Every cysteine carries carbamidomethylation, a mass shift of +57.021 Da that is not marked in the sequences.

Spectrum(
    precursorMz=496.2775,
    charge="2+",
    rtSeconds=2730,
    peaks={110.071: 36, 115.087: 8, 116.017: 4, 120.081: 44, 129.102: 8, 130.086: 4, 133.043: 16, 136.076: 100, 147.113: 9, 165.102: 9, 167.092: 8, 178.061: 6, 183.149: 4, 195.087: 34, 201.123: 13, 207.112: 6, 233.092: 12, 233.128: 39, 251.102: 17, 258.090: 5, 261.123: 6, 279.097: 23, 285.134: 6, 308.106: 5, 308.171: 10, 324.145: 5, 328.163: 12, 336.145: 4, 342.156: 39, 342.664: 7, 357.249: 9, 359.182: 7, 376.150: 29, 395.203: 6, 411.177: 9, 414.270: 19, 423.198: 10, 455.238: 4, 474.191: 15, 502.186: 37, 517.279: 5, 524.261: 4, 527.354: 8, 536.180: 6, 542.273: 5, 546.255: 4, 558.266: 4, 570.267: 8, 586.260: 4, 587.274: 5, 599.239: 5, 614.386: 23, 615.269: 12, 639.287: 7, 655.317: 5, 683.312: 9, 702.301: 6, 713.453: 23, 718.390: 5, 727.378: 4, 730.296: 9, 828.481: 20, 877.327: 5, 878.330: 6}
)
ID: YDVSLGPLK (99%)
Mods: none; Chemical formula: C46H74N10O14; Calculated mass: 990.5386 Da; Error: +1.9 ppm; Matched intensity: 32%; Protein: ZP domain-containing protein-like (LOC116286478, A0A6P8H0E9); Precursor neutral mass: 990.540 Da; Specificity: one end was not made by the enzyme; Order not shown by the fragments: P7-L8
Ion assignments:
y1-H2O	129.102
y1-NH3	130.086
immonium Y	136.076
y1	147.113
a2	251.102
b2	279.097
y3	357.249
y4	414.270
y5	527.354
y6	614.386
y7	713.453
y8	828.481

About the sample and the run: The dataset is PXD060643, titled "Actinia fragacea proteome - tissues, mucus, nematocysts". The analysed material came from Actinia fragacea. Recorded for this sample: extract: SDT buffer protein extract, trypsin digest. Peptides were produced with trypsin as the protease. Tandem mass spectra were obtained on Q Exactive HF.